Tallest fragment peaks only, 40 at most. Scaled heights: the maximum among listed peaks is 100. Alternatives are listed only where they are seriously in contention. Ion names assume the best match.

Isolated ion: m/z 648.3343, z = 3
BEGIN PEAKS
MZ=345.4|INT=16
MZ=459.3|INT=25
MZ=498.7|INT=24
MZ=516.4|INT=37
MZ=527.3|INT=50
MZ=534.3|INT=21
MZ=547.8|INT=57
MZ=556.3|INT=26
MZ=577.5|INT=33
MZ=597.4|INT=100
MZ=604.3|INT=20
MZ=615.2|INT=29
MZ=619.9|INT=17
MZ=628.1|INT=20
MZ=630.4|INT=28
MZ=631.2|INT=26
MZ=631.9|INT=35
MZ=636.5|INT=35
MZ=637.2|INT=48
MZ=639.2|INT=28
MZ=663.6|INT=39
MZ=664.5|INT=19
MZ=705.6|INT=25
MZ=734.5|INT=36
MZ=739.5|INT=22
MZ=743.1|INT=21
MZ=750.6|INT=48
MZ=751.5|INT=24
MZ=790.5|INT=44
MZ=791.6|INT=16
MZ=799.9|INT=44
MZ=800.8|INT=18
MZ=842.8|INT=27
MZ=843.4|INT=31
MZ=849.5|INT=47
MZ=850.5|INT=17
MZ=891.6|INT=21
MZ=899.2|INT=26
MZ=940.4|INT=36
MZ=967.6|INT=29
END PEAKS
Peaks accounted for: 597.4: b12^2+, 547.8: b11^2+, 750.6: y7, 849.5: y8, 799.9: b16^2+, 663.6: y6, 516.4: y5, 899.2: b18^2+, 459.3: y4, 705.6: b14-H2O^2+, 498.7: b10^2+, 751.5: y7 iso1, 743.1: b15^2+, 664.5: y6 iso1, 850.5: y8 iso1, 345.4: y3
Match: DHSILAEATGVVSFGNPTK
How sure: very high
Alternative assignments: none in contention
Modified residues: none
Molecular formula: C85H135N23O29
Precursor error: +0.8 ppm
Matched intensity: 45%
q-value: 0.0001
Neutral mass: 1941.981 Da

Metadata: The study covers Bathymodiolus thermophilus and Bathymodiolus azoricus. Sample conditions: material: gill tissue. Digestion protease: trypsin. Fragment masses are of low resolution, good to about 0.5 m/z.